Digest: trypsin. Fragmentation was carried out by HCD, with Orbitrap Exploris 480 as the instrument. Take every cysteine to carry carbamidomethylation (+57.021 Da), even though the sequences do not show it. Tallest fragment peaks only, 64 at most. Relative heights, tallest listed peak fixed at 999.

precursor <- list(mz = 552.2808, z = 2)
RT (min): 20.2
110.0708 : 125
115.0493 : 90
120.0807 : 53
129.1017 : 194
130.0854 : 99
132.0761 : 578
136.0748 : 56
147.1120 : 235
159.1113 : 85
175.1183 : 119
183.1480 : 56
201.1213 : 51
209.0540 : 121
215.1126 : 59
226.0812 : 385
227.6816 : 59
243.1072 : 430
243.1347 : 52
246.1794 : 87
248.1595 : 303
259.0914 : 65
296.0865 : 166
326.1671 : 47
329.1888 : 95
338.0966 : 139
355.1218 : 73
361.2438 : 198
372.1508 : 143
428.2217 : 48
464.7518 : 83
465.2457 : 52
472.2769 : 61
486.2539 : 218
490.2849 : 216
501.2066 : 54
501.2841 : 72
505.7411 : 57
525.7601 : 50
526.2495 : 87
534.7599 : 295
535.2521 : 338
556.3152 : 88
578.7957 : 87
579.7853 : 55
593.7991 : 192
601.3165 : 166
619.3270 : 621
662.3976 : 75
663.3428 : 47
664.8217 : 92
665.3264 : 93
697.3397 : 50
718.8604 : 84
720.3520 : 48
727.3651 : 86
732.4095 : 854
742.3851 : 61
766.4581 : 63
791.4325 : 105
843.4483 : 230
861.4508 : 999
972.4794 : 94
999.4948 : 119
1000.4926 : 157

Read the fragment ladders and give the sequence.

The 2+ precursor ion, m/z 552.2808, has neutral mass 1102.547 Da.

The y ions, taken from the C-terminus, build up from water plus a proton (19.018):
y1 147.1120: +128.0942 = K
y2 248.1595: +101.0475 = T
y3 361.2438: +113.0843 = L/I
y4 490.2849: +129.0411 = E
y5 619.3270: +129.0421 = E
y6 732.4095: +113.0825 = L/I
y7 861.4508: +129.0413 = E
Delta mass, final y ion to intact peptide (MH+): 242.10 = a gap that could be N + Q

Reading the b ions from the N-terminus, with a proton (1.007) as the start:
b2 243.1072: +242.0999 = a gap that could be N + Q
b3 372.1508: +129.0436 = E

These steps get as far as {242.0999}ELEELTK, leaving the gaps open. L = Leu or Ile.

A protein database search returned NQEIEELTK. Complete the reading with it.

Gap 242.0999 -> NQ (242.102)
Peptide mass: 1102.551 Da (calculated).

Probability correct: 99%
Peaks accounted for: y1 at 147.1120; y2 at 248.1595; y3 at 361.2438; y4 at 490.2849; y5 at 619.3270; y6 at 732.4095; y7 at 861.4508; b2 at 243.1072; b3 at 372.1508; y1-H2O at 129.1017; y1-NH3 at 130.0854; y4-H2O at 472.2769; y5-H2O at 601.3165; y7-H2O at 843.4483; y8-NH3 at 972.4794; y8-H2O^2 at 486.2539; b2-NH3 at 226.0812; b3-NH3 at 355.1218; a2 at 215.1126; EI internal at 243.1347; EE internal at 259.0914